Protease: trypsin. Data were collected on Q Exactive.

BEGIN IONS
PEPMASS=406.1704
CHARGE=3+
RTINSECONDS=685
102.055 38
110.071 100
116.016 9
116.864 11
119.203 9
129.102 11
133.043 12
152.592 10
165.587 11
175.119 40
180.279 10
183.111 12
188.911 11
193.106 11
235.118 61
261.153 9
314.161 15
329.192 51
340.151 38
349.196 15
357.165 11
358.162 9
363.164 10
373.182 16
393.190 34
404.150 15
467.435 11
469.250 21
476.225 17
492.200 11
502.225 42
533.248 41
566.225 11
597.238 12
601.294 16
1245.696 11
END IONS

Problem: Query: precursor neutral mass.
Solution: Computed: 1215.489 Da. Method: (m/z − 1.00728) × 3.

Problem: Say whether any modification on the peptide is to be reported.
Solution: Yes. On the peptide: carbamidomethylation on C4, oxidation on M7 and oxidation on M9.

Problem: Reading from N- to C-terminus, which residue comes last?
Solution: R, arginine.

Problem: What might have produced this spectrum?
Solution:
- HPPC(cam)QGM(ox)AM(ox)R - 0.95

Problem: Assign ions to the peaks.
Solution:
H immonium: 110.07
C(cam) immonium: 133.04
y1: 175.12
b2: 235.12
b3-18: 314.16
y3-64: 329.19
y3: 393.19
b7-17^2: 404.15
y4-64: 476.23
b4: 492.20
y5-64: 533.25
y5: 597.24

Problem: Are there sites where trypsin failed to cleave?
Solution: Count: 0.

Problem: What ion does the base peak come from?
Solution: m/z: 110.071 | Ion: H immonium | Description: the immonium ion of histidine

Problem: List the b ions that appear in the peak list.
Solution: b2 and b4.